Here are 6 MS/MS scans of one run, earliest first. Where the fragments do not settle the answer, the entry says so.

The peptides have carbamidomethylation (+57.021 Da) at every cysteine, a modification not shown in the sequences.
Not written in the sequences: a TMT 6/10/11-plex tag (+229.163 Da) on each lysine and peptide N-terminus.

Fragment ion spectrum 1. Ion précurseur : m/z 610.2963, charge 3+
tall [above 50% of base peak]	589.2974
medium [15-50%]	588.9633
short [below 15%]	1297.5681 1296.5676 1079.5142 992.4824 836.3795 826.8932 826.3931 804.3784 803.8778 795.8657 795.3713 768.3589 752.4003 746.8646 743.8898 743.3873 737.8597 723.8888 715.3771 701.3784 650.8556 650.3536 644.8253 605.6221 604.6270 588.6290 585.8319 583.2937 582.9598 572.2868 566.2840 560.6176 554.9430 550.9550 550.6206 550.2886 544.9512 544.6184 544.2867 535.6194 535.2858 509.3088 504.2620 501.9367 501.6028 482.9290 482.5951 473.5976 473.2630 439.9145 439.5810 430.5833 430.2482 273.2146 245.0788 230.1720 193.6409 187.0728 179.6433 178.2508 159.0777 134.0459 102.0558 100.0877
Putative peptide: RM(ox)GCSGKEEGED
P(correct): 65%
Lower-ranked matches: something unlisted 35%
Measured neutral mass: 1827.867 Da
Fragment ions:
102.0558,immonium E
134.0459,y1
193.6409,b1++
230.1720,tag ion
245.0788,y2-H2O
588.9633,prec-CH4SO+++
992.4824,y7
1079.5142,y8
1296.5676,y10
1297.5681,y10 iso1

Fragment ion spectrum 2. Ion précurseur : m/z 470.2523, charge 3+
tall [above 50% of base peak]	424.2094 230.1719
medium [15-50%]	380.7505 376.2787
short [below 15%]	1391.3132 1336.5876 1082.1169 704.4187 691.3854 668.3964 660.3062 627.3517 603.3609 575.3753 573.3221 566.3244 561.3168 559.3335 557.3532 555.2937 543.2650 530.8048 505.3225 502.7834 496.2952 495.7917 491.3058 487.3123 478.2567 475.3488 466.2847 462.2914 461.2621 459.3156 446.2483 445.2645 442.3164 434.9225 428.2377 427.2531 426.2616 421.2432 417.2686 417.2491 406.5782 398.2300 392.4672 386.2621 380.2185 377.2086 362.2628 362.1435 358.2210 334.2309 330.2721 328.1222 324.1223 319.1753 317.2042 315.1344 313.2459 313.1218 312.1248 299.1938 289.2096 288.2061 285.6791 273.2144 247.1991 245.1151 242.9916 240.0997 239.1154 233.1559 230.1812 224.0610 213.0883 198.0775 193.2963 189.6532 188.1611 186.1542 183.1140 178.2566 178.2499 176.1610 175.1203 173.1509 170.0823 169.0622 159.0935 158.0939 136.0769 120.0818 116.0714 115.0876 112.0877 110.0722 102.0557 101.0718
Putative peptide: unassigned
Measured neutral mass: 1407.735 Da

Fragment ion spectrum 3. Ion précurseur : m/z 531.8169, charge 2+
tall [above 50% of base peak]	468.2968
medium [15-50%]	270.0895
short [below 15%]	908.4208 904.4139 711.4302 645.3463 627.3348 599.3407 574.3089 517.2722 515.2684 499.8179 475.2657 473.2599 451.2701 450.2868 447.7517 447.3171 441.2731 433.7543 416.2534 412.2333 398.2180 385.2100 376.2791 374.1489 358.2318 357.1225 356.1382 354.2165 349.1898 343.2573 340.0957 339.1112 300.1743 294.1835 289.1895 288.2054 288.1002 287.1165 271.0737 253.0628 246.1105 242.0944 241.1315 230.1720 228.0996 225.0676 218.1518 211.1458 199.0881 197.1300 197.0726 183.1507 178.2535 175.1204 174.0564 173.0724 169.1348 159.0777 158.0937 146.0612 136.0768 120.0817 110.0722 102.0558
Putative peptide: unassigned
Measured neutral mass: 1061.619 Da

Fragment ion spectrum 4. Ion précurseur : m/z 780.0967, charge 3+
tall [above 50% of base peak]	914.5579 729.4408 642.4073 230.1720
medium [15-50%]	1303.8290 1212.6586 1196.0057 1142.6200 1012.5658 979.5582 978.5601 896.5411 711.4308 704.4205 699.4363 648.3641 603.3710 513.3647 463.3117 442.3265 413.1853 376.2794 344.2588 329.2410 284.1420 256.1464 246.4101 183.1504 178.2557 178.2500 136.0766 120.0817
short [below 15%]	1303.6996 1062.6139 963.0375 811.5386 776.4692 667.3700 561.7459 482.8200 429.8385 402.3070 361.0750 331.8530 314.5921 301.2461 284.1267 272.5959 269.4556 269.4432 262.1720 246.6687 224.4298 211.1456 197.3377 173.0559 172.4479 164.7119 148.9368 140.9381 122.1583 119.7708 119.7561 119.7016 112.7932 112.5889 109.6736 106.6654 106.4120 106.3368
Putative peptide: unassigned
Measured neutral mass: 2337.268 Da

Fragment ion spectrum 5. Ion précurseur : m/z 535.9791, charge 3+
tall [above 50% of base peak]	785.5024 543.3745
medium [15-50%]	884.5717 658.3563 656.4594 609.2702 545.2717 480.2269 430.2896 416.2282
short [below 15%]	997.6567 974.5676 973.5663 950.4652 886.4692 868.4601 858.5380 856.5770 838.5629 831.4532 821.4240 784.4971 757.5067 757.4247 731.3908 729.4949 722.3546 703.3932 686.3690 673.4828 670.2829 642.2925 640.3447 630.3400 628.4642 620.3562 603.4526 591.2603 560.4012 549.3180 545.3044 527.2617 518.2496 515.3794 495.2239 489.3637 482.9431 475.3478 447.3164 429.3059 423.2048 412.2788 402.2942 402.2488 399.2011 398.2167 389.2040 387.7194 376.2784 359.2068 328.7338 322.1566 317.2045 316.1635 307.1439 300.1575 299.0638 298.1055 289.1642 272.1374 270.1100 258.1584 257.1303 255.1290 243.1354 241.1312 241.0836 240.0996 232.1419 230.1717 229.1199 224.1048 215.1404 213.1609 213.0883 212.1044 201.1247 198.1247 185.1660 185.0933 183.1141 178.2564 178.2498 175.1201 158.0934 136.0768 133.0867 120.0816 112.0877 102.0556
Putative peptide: none found
Measured neutral mass: 1604.915 Da

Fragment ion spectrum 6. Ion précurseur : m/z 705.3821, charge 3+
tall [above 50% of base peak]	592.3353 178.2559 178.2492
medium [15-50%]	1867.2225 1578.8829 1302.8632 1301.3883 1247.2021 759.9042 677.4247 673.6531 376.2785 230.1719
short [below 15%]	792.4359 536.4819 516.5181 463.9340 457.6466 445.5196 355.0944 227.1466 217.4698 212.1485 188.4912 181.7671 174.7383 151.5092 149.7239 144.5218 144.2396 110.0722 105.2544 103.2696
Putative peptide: no confident match
Measured neutral mass: 2113.124 Da

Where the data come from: Sample origin: Desulfitobacterium hafniense DCB-2. Recorded for this sample: strain: DCB-2; material: cells; extract: OFF-Gel peptide fraction; fraction: 02. The digesting enzyme was trypsin. Fragmentation by HCD; spectra measured on Orbitrap Fusion Lumos.